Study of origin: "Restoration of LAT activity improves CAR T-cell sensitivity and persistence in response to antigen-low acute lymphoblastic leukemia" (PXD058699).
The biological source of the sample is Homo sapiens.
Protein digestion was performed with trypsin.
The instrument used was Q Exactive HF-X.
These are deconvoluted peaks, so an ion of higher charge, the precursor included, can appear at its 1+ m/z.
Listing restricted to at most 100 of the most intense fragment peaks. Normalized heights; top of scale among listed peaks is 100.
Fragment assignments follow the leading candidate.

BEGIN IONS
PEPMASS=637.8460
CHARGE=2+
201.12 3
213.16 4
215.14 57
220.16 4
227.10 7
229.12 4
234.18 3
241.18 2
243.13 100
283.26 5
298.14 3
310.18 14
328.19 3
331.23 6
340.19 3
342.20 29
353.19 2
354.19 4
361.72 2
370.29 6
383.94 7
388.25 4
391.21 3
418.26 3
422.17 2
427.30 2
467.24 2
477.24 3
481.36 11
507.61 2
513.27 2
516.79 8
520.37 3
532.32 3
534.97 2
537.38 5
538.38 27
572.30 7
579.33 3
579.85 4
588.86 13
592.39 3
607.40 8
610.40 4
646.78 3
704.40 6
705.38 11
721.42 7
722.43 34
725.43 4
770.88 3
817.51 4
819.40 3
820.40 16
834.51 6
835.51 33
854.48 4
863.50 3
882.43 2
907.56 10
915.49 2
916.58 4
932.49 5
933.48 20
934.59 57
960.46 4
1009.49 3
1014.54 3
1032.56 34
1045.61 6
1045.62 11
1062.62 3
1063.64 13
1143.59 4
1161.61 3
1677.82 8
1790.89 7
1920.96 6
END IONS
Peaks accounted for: 283.26 is y2 +K(+4)K(+4) | 370.29 is y3 +S | 538.38 is y5 +PA | 705.38 is y6 +S(ph) | 353.19 is y6²⁺ | 820.40 is y7 +D | 933.48 is y8 +L | 467.24 is y8²⁺ | 1032.56 is y9 +V | 516.79 is y9²⁺ | 1161.61 is y10 +E | 243.13 is b2 +IE | 342.20 is b3 +V | 520.37 is y5-H2O | 607.40 is y6-H3PO4 | 722.43 is y7-H3PO4 | 361.72 is y7-H3PO4²⁺ | 835.51 is y8-H3PO4 | 915.49 is y8-H2O | 418.26 is y8-H3PO4²⁺ | 934.59 is y9-H3PO4 | 1014.54 is y9-H2O | 1063.64 is y10-H3PO4 | 1143.59 is y10-H2O | 532.32 is y10-H3PO4²⁺ | 572.30 is y10-H2O²⁺ | 215.14 is a2 | 588.86 is precursor-H3PO4²⁺ | 201.12 is int. EV-CO | 213.16 is int. VL | 220.16 is int. SK(+4) | 229.12 is int. EV | 328.19 is int. VLD | 388.25 is int. PASK(+4)
Possible sequences:
- IEVLDS(ph)PASK(+4)K(+4) (99%)
Modifications: phosphorylation on S6, a SILAC label on K10 and a SILAC label on K11 | Molecular formula: C52H84[2H]8N13O21P | Matched intensity: 72% | Cleavages seen: 8 of 10 | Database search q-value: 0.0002 | Protein match: NOP protein chaperone 1 (NOPCHAP1, Q8N5I9) | Position in protein: 173-183 | Taxon: Homo sapiens